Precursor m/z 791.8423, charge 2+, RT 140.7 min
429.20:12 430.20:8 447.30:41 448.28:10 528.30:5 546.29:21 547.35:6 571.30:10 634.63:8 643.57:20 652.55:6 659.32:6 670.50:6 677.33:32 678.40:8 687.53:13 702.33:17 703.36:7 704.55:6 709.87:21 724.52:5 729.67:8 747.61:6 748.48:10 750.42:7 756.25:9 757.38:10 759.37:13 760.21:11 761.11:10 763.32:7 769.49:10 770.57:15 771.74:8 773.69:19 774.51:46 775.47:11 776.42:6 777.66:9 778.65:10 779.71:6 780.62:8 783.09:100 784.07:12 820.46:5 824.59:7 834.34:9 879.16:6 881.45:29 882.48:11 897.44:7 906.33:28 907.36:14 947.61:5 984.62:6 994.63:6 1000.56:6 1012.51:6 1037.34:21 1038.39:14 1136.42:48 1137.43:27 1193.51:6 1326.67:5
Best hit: (-17.03)-QWTGDMGFMVGTNR
Match confidence: secure, 99%
Other possibilities: none
Chemical formula: C68H99N19O21S2
Calculated monoisotopic mass: 1581.6704 Da
Mass error: -0.2 ppm
Matched intensity: 58%
Bond coverage: 8 of 13
Precursor neutral mass: 1581.670 Da
Order not shown by the fragments: Q1-W2, T3-D5, T12-R14
Explained peaks: 429.20 [y4-H2O] | 447.30 [y4] | 448.28 [y4 isotope] | 528.30 [y5-H2O] | 546.29 [y5] | 547.35 [y5 isotope] | 571.30 [b5] | 643.57 [y12++] | 659.32 [y6-H2O] | 677.33 [y6] | 678.40 [y6 isotope] | 702.33 [b6] | 703.36 [b6 isotope] | 759.37 [b7] | 783.09 [prec-H2O++] | 881.45 [y8] | 882.48 [y8 isotope] | 906.33 [b8] | 907.36 [b8 isotope] | 1012.51 [y9] | 1037.34 [b9] | 1038.39 [b9 isotope] | 1136.42 [b10] | 1137.43 [b10 isotope] | 1193.51 [b11]

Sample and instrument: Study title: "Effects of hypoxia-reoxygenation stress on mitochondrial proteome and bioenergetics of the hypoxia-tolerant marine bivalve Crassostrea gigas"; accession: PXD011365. The biological source of the sample is Magallana gigas. Conditions of this sample: material: gill mitochondria; extract: phosphoprotein-enriched mitochondrial proteins. Cleavage enzyme: trypsin. The peptide ions were fragmented by CID. The fragment scans are low resolution (about ±0.5 m/z).